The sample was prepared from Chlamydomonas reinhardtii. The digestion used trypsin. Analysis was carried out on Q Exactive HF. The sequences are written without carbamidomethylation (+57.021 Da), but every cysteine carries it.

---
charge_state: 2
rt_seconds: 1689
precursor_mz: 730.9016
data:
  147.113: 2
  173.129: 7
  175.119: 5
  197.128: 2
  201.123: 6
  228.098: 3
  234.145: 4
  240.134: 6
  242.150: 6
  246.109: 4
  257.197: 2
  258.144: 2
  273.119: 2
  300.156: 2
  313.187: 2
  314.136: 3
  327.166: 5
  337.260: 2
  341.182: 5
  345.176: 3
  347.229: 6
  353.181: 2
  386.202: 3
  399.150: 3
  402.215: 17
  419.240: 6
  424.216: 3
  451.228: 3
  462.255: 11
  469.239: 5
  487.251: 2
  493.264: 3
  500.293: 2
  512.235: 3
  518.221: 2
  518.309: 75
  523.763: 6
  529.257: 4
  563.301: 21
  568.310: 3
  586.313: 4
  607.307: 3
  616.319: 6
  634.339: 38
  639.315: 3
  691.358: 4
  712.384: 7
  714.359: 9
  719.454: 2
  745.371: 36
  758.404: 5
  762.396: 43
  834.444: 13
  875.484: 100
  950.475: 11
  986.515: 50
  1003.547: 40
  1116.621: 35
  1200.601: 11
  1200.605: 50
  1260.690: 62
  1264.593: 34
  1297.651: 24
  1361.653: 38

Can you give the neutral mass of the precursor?
1459.789 Da, found by subtracting 1.00728 from the m/z and multiplying the difference by 2.

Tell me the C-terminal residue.
Residue: lysine (K).

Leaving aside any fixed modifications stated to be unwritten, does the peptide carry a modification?
No modification to report.

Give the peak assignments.
y1 at 147.113 | y2 at 234.145 | y3 at 347.229 | y4 at 462.255 | y5 at 563.301 | y6 at 634.339 | y7 at 762.396 | y8 at 875.484 | y9 at 1003.547 | y10 at 1116.621 | y12 at 1260.690 | b2 at 201.123 | b3 at 258.144 | b4 at 345.176 | b6 at 586.313 | y7-17 at 745.371 | y9-17 at 986.515 | y9-18(2+) at 493.264 | b3-18 at 240.134 | b4-18 at 327.166 | b6-18 at 568.310 | b13-17 at 1297.651 | a2 at 173.129 | TGS-18 internal at 228.098 | LQ internal at 242.150 | TGS internal at 246.109 | LQA internal at 313.187 | GSLQ internal at 386.202

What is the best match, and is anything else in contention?
VTGSLQLQATDLSK
Estimated confidence: 0.99

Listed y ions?
y1, y2, y3, y4, y5, y6, y7, y8, y9, y10 and y12.

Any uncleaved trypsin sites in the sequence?
Zero missed sites.